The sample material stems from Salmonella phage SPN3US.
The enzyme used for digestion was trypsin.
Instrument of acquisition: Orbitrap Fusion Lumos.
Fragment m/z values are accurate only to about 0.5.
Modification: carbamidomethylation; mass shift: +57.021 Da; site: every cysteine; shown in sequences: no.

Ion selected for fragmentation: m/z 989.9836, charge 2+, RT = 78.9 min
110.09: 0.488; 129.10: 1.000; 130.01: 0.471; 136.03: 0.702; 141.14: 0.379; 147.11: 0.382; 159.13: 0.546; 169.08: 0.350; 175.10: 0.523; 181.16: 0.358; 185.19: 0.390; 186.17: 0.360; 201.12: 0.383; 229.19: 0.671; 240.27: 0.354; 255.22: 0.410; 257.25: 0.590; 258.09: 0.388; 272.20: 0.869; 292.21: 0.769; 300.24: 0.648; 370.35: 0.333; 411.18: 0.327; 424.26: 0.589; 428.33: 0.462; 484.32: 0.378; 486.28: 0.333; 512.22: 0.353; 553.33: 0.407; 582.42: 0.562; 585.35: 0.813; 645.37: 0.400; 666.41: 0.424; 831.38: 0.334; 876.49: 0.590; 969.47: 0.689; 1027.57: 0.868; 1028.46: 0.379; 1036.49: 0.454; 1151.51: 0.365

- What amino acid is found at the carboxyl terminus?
  Lysine (K)

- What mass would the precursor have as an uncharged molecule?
  Multiplying (m/z − 1.00728) by 2 gives a neutral mass of 1977.953 Da.

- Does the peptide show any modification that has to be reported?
  No, there is none to report.

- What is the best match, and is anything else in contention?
  WLQETGIDCPLIEGGYK (confidence 0.99)

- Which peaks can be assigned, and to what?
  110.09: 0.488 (unknown); 129.10: 1.000 (unknown); 130.01: 0.471 (unknown); 136.03: 0.702 (imm Y); 141.14: 0.379 (unknown); 147.11: 0.382 (y1); 159.13: 0.546 (unknown); 169.08: 0.350 (unknown); 175.10: 0.523 (unknown); 181.16: 0.358 (unknown); 185.19: 0.390 (unknown); 186.17: 0.360 (unknown); 201.12: 0.383 (unknown); 229.19: 0.671 (unknown); 240.27: 0.354 (unknown); 255.22: 0.410 (unknown); 257.25: 0.590 (unknown); 258.09: 0.388 (unknown); 272.20: 0.869 (a2); 292.21: 0.769 (y2-H2O); 300.24: 0.648 (b2); 370.35: 0.333 (unknown); 411.18: 0.327 (unknown); 424.26: 0.589 (y4); 428.33: 0.462 (b3); 484.32: 0.378 (unknown); 486.28: 0.333 (unknown); 512.22: 0.353 (unknown); 553.33: 0.407 (y5); 582.42: 0.562 (unknown); 585.35: 0.813 (unknown); 645.37: 0.400 (unknown); 666.41: 0.424 (y6); 831.38: 0.334 (unknown); 876.49: 0.590 (y8); 969.47: 0.689 (unknown); 1027.57: 0.868 (unknown); 1028.46: 0.379 (unknown); 1036.49: 0.454 (y9); 1151.51: 0.365 (y10)

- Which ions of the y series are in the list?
  y1, y4, y5, y6, y8, y9 and y10.

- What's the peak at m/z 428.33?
  What appears at m/z 428.33 is b3, namely the first 3 residues (WLQ), charge 1+.

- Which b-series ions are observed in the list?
  b2 and b3.